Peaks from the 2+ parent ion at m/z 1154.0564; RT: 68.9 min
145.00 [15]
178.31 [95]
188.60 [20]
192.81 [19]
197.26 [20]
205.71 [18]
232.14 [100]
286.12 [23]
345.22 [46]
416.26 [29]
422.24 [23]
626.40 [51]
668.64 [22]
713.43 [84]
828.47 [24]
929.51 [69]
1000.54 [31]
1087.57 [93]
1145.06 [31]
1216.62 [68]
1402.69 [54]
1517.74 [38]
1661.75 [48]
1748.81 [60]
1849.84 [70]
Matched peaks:
232.14 y2
345.22 y3
416.26 y4
626.40 y6
713.43 y7
828.47 y8
929.51 y9
1000.54 y10
1087.57 y11
1216.62 y12
1402.69 y13
1517.74 y14
1661.75 y16
1748.81 y17
1849.84 y18
1145.06 parent-18^2
Putative peptide: LTGSVTSGSDWESATDSPLAIGR, confident
Elemental formula: C97H155N27O38 | Bonds covered: 15 of 22 | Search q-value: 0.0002 | Measured neutral mass: 2306.098 Da

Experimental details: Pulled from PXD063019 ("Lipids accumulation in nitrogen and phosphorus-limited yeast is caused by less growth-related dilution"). Species listed for the study: Yarrowia lipolytica and Rhodotorula toruloides. Experimental condition: strain: IFO0880; material: cells; method: label-free data-dependent acquisition, Orbitrap Fusion Lumos. The protease used was trypsin. Ions fragmented via HCD.